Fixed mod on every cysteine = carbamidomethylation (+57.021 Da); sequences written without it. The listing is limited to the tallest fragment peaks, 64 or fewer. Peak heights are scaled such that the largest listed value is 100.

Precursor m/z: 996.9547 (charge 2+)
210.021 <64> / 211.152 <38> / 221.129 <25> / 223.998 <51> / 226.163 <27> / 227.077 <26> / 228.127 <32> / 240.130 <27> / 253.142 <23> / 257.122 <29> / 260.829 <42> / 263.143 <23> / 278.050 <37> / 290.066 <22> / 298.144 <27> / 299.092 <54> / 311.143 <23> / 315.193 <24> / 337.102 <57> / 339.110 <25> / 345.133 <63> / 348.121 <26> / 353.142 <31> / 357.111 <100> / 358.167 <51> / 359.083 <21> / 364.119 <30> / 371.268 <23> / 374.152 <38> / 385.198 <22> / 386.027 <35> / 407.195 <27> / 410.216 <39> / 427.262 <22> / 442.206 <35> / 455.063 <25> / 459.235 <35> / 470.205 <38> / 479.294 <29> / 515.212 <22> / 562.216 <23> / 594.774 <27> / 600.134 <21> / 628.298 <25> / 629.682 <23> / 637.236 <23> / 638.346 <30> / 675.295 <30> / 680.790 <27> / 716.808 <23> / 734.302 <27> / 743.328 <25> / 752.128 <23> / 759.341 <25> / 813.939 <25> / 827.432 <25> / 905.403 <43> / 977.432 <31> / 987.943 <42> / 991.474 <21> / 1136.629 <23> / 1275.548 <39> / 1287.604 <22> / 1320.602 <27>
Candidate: QGMGLWALCEYFQFDK
Assignment confidence: 0.60
Also possible: nothing close
Neutral mass: 1991.895 Da
Fragment matches:
374.152 → b4
470.205 → b5-NH3
987.943 → precursor-H2O^2
1320.602 → y10

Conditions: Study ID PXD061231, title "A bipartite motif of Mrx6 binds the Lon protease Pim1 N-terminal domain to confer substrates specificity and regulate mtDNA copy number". Taxonomy: Saccharomyces cerevisiae. Proteins were proteolysed with trypsin. Spectra were acquired on impact II. Fragment peaks have been charge-reduced to 1+ wherever their charge could be determined.